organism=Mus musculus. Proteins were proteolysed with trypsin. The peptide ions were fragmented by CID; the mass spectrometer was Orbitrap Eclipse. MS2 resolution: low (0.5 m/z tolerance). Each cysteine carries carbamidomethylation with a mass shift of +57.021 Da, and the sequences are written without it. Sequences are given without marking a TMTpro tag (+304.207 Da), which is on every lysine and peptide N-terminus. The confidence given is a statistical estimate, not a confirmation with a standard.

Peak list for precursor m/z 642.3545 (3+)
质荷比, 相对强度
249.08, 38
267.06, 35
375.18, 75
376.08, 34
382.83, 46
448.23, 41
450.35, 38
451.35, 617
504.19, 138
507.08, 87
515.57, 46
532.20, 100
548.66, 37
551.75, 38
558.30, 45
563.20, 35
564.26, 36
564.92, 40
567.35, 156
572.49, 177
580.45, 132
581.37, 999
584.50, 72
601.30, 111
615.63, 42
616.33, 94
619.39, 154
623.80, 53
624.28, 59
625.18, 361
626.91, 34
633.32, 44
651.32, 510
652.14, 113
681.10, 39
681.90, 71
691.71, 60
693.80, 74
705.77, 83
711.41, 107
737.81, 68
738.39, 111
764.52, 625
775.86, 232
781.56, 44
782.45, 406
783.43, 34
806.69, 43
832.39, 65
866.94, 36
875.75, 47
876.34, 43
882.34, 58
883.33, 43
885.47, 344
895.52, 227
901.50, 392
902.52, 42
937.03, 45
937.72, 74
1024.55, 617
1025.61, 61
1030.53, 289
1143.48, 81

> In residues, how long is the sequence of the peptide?
Peptide length = 13 residues.

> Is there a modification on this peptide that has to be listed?
No, none.

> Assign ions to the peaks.
375.18 -> y3 | 382.83 -> y6(2+) | 451.35 -> y7(2+) | 504.19 -> y4 | 532.20 -> b2 | 572.49 -> y9(2+) or b7-H2O(2+) | 581.37 -> b7(2+) | 601.30 -> b3-H2O | 619.39 -> b3 | 633.32 -> y5-H2O | 651.32 -> y5 | 652.14 -> y5 iso1 | 711.41 -> b9(2+) | 764.52 -> y6 | 775.86 -> b10(2+) | 782.45 -> b4 | 783.43 -> b4 iso1 | 832.39 -> b11(2+) | 895.52 -> b5 | 901.50 -> y7 | 902.52 -> y7 iso1 | 1024.55 -> b6 | 1025.61 -> b6 iso1 | 1030.53 -> y8 | 1143.48 -> y9

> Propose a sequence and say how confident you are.
NLSYIEHIFEISR, probability 99%

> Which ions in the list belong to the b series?
b2, b3, b4, b5, b6, b7, b9, b10 and b11.

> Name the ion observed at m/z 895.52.
The peak at m/z 895.52 is the ion b5, which here means the first 5 residues (NLSYI), charge 1+.

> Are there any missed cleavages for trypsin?
There are none.

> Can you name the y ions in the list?
y3, y4, y5, y6, y7, y8 and y9.